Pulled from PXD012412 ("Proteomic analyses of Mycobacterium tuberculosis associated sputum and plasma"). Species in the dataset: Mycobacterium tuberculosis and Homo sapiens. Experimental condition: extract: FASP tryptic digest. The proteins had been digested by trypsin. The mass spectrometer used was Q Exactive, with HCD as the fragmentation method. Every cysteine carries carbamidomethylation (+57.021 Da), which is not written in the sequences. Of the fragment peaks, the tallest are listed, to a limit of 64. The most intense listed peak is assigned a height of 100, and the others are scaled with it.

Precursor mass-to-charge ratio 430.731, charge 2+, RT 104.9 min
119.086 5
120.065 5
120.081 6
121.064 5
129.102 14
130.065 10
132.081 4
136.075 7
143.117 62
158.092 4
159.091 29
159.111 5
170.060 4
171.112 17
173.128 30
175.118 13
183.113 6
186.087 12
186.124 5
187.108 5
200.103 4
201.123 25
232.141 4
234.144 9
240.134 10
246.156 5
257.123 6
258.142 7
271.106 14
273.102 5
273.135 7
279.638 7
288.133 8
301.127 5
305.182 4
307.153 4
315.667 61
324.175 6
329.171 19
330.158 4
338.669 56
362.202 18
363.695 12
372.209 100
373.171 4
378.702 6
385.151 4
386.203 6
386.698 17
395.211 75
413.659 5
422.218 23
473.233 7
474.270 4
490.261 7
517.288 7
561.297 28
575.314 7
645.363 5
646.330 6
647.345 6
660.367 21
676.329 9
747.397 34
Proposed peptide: TLGNDKGR, probability 0.55; something unlisted, probability 0.45
Precursor neutral mass: 859.447 Da
Fragment matches: 175.118 (y1 +R) | 232.141 (y2 +G) | 646.330 (y6) | 386.203 (b4) | 158.092 (y1-NH3) | 422.218 (prec-NH3^2)